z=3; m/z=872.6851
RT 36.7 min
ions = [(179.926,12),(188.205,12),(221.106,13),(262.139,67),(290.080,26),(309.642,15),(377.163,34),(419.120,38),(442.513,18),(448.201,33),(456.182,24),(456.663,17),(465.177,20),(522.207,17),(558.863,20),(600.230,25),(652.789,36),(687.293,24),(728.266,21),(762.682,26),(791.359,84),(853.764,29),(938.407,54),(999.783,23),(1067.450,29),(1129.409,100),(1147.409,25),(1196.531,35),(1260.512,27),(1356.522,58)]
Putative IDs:
  STC(cam)HNQNSMSIC(cam)EEFSQQADDK [99%]
PTMs: carbamidomethylation on C3 and carbamidomethylation on C12
Molecular formula: C102H158N32O43S3
From protein: Pregnancy zone protein (Pzp, Q61838)
Residues: 275-296
Protein's organism: Mus musculus
Precursor neutral mass: 2615.033 Da
Residues whose order the peaks leave open: S1-N5, N7-S8, M9-S10, C12-E13, S16-Q18, D21-K22
Fragment assignments:
* 262.139 = y2
* 290.080 = int. C(cam)E
* 377.163 = y3
* 419.120 = int. C(cam)EE
* 448.201 = y4
* 456.182 = b8-H2O++
* 456.663 = b8-NH3++
* 465.177 = b8++
* 600.230 = b5
* 687.293 = y6-NH3
* 728.266 = b6
* 791.359 = y7
* 938.407 = y8
* 1067.450 = y9
* 1129.409 = b10-H2O
* 1147.409 = b10
* 1260.512 = b11
* 1356.522 = y11

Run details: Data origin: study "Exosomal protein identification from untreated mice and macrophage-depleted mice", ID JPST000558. The sample is from Mus musculus. The sample: material: plasma-derived exosomes; treatment: macrophage depletion. The protein sample was treated with trypsin for digestion. Instrument for these spectra: Q Exactive.